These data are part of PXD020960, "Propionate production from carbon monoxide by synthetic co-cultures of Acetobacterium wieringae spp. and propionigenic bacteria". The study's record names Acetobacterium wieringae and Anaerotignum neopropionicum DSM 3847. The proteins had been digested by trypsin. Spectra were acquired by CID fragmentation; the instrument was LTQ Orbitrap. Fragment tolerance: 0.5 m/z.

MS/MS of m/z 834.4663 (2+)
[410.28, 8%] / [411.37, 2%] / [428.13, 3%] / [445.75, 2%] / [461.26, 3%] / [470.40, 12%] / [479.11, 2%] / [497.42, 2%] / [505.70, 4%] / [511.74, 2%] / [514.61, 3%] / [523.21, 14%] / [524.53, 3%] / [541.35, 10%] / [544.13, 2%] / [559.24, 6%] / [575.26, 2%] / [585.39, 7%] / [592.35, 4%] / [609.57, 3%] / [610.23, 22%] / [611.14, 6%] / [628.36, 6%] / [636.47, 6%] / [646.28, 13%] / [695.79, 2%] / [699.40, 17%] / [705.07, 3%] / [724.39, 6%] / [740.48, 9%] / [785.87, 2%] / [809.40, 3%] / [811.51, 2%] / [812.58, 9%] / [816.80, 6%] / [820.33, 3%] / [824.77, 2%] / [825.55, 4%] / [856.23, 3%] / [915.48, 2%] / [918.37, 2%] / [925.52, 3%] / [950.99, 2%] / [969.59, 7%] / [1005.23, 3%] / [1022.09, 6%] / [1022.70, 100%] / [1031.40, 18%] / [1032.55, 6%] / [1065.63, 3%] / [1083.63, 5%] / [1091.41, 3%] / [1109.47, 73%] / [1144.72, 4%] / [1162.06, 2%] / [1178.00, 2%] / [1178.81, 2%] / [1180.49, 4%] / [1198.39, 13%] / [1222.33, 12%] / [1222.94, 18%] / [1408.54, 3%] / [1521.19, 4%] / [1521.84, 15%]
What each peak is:
  470.40 y4
  585.39 y5
  699.40 y6
  812.58 y7
  925.52 y8
  1022.70 y9
  1109.47 y10
  1222.94 y11
  740.48 y14 2+
  559.24 b6
  646.28 b7
  969.59 b10
  1083.63 b11
  1198.39 b12
  1521.84 b15
  428.13 b5-H2O
  541.35 b6-H2O
  628.36 b7-H2O
  1065.63 b11-H2O
  1180.49 b12-H2O
  825.55 precursor-H2O 2+
Suggested sequence: STAGELSPLLNDPLLK (0.99)
Formula: C74H126N18O25
Matched intensity: 64%
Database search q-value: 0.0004
Termini: one end was not made by the enzyme
Order taken from the database: S1-T2, A3-E5, P13-L15